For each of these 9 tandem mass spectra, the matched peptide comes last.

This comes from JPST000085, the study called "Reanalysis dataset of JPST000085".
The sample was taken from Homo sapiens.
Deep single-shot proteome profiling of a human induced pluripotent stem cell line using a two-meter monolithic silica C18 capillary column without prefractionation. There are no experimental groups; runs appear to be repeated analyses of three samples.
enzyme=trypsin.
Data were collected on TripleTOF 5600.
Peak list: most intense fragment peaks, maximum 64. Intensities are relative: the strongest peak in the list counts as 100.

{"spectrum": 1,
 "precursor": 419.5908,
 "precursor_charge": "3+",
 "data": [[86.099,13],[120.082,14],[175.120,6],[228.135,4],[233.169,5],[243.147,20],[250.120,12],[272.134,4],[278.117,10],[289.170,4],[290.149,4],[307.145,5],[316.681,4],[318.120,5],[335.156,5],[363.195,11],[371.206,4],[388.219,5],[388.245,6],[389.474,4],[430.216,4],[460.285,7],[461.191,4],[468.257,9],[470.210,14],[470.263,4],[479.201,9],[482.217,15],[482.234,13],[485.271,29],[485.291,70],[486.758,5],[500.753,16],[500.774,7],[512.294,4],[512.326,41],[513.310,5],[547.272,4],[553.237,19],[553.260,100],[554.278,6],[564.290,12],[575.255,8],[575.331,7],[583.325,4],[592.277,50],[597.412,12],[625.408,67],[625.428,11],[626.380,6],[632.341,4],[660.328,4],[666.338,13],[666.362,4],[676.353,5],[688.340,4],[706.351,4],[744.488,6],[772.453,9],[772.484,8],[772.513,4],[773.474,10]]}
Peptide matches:
#1 RLLELFPVNR (fairly confident)
Bonds covered: 4 of 9
Observed mass: 1255.751 Da
Residues the ladder does not order: R1-E4, P7-N9
Matched peaks: {"y1+": 175.120, "y4+": 485.291, "y4++": 243.147, "y5+": 632.341, "y5++": 316.681, "b4+": 512.326, "b5+": 625.408, "b6+": 772.484, "y2-NH3+": 272.134, "y3-NH3+": 371.206, "y4-NH3+": 468.257, "y8-H2O++": 485.271, "a5+": 597.412, "imm L/I": 86.099, "imm F": 120.082}

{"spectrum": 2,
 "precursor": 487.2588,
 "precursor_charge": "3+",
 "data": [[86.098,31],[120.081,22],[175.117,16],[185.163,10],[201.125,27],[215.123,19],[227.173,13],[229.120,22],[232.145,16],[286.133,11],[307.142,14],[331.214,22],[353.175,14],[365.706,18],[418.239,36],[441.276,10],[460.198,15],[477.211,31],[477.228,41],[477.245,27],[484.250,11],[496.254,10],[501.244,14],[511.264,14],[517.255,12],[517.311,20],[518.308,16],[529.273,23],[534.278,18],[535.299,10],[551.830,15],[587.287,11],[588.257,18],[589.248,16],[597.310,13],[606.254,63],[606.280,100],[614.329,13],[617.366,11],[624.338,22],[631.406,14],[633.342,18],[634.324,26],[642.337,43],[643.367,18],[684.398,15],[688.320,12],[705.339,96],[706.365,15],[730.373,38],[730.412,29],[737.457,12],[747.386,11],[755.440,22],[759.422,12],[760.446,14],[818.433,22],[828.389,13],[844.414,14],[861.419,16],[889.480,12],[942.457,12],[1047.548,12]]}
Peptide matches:
#1 AGATLDLLVENMGR (fairly confident)
Bonds covered: 7 of 13
Observed mass: 1458.755 Da
Residues the ladder does not order: A1-D6, N11-M12
Matched peaks: {"y1+": 175.117, "y2+": 232.145, "y4+": 477.228, "y5+": 606.254, "y6+": 705.339, "y6++": 353.175, "y7+": 818.433, "b6+": 529.273, "b7+": 642.337, "b8+": 755.440, "y4-NH3+": 460.198, "y5-H2O+": 588.257, "y5-NH3+": 589.248, "y6-NH3+": 688.320, "b6-H2O+": 511.264, "b7-H2O+": 624.338, "internal DLLV": 441.276, "imm L/I": 86.098}

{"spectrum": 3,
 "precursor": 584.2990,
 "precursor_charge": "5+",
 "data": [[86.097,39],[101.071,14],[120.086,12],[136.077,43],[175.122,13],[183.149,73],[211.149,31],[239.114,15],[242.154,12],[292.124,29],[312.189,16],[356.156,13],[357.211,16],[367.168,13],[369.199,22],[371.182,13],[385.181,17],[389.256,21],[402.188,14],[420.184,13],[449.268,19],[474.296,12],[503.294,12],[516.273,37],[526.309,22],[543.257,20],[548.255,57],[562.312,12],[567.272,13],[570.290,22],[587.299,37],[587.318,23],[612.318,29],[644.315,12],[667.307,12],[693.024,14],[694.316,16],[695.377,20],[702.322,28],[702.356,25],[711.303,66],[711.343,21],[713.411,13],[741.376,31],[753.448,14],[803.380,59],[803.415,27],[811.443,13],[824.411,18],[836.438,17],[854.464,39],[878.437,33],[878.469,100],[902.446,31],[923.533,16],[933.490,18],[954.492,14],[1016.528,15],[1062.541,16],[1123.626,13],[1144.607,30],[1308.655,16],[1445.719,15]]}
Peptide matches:
#1 YQQQYLQPLPLTHYELVTDAFGHR (confident)
Bonds covered: 12 of 23
Observed mass: 2916.459 Da
Residues the ladder does not order: Y1-Q2, L6-L9, P10-L16, G22-H23
Matched peaks: {"y1+": 175.122, "y3+": 369.199, "y4+": 516.273, "y5+": 587.299, "y6+": 702.322, "y7+": 803.380, "y7++": 402.188, "y8+": 902.446, "y15++": 878.437, "b2+": 292.124, "b3+": 420.184, "b4+": 548.255, "b5+": 711.303, "y5-NH3+": 570.290, "internal PLT": 312.189, "internal QQQ": 385.181, "imm L/I": 86.097, "imm Q": 101.071, "imm Y": 136.077}

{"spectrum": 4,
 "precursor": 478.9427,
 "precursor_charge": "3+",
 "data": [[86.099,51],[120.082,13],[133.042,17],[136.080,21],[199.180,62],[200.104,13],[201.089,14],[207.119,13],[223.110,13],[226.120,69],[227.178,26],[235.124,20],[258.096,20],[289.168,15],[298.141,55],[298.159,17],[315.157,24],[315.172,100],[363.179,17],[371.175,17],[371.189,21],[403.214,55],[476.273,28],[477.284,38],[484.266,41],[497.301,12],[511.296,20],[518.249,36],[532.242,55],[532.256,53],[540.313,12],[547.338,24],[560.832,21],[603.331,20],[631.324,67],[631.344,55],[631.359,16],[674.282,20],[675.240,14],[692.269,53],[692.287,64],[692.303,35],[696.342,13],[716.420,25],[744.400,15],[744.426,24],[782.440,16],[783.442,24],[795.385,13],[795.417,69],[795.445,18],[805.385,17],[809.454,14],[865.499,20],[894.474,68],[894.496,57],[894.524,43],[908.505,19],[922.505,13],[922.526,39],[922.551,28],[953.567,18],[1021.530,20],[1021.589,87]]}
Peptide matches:
#1 LLPHQLYGVVPQA (fairly confident)
Bonds covered: 5 of 12
Observed mass: 1433.806 Da
Residues the ladder does not order: P3-Y7, P11-A13
Matched peaks: {"y3+": 315.172, "b2+": 227.178, "b7+": 865.499, "b8+": 922.505, "b9+": 1021.589, "b9++": 511.296, "b10++": 560.832, "y2-H2O+": 200.104, "y2-NH3+": 201.089, "y3-NH3+": 298.141, "a2+": 199.180, "a8+": 894.524, "internal PHQ": 363.179, "imm L/I": 86.099}

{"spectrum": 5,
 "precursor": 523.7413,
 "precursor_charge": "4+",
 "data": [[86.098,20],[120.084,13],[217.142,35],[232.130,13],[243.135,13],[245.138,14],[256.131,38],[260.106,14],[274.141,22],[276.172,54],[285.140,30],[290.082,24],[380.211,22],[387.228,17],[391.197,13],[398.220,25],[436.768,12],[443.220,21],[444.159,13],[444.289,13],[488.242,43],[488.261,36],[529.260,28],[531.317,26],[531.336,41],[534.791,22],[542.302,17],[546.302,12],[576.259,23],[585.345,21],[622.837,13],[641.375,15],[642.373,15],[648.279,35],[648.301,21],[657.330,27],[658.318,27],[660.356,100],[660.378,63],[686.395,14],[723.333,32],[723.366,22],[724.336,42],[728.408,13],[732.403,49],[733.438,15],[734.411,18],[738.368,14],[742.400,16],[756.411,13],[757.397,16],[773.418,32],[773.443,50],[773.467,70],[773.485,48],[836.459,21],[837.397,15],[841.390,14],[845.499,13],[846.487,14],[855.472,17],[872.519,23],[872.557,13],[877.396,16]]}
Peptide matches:
#1 HFIMQVVC[Carbamidomethyl]EATQC[Carbamidomethyl]PDTR (fairly confident)
Bonds covered: 7 of 16
Observed mass: 2090.936 Da
Residues the ladder does not order: H1-I3, V6-A10, T11-Q12, D15-R17
Matched peaks: {"y3+": 391.197, "y4+": 488.242, "y5+": 648.279, "y7+": 877.396, "b3+": 398.220, "b4+": 529.260, "b5+": 657.330, "b3-H2O+": 380.211, "b4-H2O++": 256.131, "b6-H2O+": 738.368, "imm L/I": 86.098}

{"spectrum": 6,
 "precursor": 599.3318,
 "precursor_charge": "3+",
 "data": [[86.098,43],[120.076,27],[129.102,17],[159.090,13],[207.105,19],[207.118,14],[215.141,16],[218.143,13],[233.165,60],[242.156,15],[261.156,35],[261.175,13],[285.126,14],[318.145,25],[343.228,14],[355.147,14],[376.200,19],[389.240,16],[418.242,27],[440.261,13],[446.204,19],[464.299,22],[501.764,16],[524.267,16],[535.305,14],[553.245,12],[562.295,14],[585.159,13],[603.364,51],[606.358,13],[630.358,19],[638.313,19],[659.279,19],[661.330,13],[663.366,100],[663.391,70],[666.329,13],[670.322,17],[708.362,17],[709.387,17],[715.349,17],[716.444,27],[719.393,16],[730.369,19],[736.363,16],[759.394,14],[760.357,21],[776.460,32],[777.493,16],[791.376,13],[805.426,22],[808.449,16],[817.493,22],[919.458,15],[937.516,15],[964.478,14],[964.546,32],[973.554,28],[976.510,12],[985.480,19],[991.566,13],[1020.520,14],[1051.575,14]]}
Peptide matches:
#1 FLVGPYQNTIGAAFVAK (fairly confident)
Bonds covered: 6 of 16
Observed mass: 1794.974 Da
Residues the ladder does not order: F1-L2, V3-Q7, A12-K17
Matched peaks: {"y6+": 606.358, "y7+": 663.391, "y8+": 776.460, "y10+": 991.566, "b2+": 261.156, "b7+": 805.426, "b8+": 919.458, "b9+": 1020.520, "y1-H2O+": 129.102, "y10-H2O+": 973.554, "y15-H2O++": 759.394, "a2+": 233.165, "internal GPY": 318.145, "internal GPYQ": 446.204, "imm L/I": 86.098}

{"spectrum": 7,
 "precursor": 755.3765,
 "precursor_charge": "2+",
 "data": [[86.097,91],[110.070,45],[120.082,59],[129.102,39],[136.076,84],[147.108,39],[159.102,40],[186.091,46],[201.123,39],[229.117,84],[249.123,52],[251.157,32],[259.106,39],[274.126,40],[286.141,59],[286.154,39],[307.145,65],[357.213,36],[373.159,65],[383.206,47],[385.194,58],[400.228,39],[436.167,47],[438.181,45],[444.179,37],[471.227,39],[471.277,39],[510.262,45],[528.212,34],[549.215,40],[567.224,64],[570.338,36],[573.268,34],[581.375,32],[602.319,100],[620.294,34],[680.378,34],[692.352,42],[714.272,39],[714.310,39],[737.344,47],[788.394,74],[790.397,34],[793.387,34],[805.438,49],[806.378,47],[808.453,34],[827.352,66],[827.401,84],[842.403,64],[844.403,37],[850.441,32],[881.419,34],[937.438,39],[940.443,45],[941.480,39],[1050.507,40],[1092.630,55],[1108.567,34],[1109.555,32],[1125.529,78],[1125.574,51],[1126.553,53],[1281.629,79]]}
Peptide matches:
#1 VEGVGQLLFEMC[Carbamidomethyl]K (confident)
Bonds covered: 6 of 12
Observed mass: 1508.738 Da
Residues the ladder does not order: V1-E2, G5-F9, C12-K13
Matched peaks: {"y2+": 307.145, "y3+": 438.181, "y4+": 567.224, "y9+": 1125.529, "y11+": 1281.629, "b2+": 229.117, "b3+": 286.141, "y1-H2O+": 129.102, "y4-H2O+": 549.215, "y8-H2O+": 1050.507, "a2+": 201.123, "imm L/I": 86.097, "imm F": 120.082}

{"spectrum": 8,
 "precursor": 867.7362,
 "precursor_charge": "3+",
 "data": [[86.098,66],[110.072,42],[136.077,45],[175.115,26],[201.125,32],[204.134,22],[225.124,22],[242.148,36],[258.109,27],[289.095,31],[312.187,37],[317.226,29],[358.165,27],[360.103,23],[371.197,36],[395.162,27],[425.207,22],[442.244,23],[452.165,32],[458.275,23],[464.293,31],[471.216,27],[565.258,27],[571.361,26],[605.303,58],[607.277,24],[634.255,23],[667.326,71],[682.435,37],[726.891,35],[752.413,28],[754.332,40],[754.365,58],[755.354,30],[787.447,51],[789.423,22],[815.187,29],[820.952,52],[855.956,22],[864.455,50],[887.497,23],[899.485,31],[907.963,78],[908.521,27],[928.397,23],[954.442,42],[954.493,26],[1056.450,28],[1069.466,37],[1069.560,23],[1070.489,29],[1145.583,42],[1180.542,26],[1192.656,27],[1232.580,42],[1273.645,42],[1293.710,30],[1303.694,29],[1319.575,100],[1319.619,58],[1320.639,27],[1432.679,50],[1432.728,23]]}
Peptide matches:
#1 LQEAYC[Carbamidomethyl]QYLLSYDSLSPEEHR (fairly confident)
Bonds covered: 9 of 20
Observed mass: 2600.187 Da
Residues the ladder does not order: L1-Q2, A4-Y5, C6-Y8, Y12-L15, P17-R21
Matched peaks: {"y5+": 667.326, "y6+": 754.365, "y10+": 1232.580, "y11+": 1319.575, "y12+": 1432.679, "y19++": 1180.542, "b2+": 242.148, "b3+": 371.197, "b5+": 605.303, "b8+": 1056.450, "b2-NH3+": 225.124, "b4-NH3+": 425.207, "internal YC[Carbamidomethyl]Q": 452.165, "imm L/I": 86.098, "imm H": 110.072, "imm Y": 136.077}

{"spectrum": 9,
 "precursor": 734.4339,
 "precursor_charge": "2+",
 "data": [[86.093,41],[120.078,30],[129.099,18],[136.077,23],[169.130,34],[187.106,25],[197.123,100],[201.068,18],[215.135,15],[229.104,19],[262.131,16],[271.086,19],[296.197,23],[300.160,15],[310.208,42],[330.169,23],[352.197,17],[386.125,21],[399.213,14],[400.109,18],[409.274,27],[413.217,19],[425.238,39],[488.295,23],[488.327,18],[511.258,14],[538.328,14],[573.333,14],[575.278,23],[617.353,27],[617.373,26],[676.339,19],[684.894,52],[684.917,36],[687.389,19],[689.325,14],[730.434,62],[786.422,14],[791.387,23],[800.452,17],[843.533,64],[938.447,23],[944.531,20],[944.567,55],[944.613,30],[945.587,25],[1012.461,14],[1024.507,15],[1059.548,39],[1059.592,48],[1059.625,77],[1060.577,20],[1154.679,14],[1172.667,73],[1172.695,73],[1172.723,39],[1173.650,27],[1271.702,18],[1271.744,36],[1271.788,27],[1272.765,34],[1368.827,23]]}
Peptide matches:
#1 VPVLDTLIELVTR (confident)
Bonds covered: 9 of 12
Observed mass: 1466.853 Da
Residues the ladder does not order: L10-R13
Matched peaks: {"y4+": 488.327, "y5+": 617.353, "y6+": 730.434, "y7+": 843.533, "y8+": 944.567, "y9+": 1059.592, "y10+": 1172.695, "y11+": 1271.744, "y12+": 1368.827, "y12++": 684.917, "b3+": 296.197, "b4+": 409.274, "y10-H2O+": 1154.679, "a2+": 169.130, "internal PVL": 310.208, "internal PVLD": 425.238}